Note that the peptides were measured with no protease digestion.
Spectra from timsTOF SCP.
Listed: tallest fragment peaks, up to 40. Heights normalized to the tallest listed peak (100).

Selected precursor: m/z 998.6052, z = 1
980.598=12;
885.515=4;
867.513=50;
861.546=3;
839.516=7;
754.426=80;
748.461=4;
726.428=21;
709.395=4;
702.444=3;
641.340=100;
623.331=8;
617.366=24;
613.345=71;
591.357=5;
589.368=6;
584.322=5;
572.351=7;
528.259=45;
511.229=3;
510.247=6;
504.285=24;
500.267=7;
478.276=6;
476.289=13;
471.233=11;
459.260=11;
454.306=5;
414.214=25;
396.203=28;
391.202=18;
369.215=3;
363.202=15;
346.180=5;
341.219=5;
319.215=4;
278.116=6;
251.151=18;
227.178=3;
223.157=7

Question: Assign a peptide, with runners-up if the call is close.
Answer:
* HLYGGIILL	99%

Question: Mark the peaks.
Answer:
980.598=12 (prec-H2O);
885.515=4 (none);
867.513=50 (b8);
861.546=3 (y8);
839.516=7 (a8);
754.426=80 (b7);
748.461=4 (y7);
726.428=21 (a7);
709.395=4 (none);
702.444=3 (none);
641.340=100 (b6);
623.331=8 (b6-H2O);
617.366=24 (none);
613.345=71 (a6);
591.357=5 (none);
589.368=6 (none);
584.322=5 (none);
572.351=7 (none);
528.259=45 (b5);
511.229=3 (none);
510.247=6 (b5-H2O);
504.285=24 (none);
500.267=7 (a5);
478.276=6 (none);
476.289=13 (none);
471.233=11 (b4);
459.260=11 (none);
454.306=5 (none);
414.214=25 (b3);
396.203=28 (none);
391.202=18 (int(LYGG));
369.215=3 (none);
363.202=15 (none);
346.180=5 (none);
341.219=5 (int(GGII));
319.215=4 (none);
278.116=6 (int(YGG));
251.151=18 (b2);
227.178=3 (y2-H2O);
223.157=7 (a2)

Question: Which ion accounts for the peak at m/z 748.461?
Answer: You are looking at y7 at m/z 748.461, which corresponds to the last 7 residues (YGGIILL), charge 1+.

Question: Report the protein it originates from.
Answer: Protein ABHD13 (ABHD13, Q7L211), residues 38 to 46.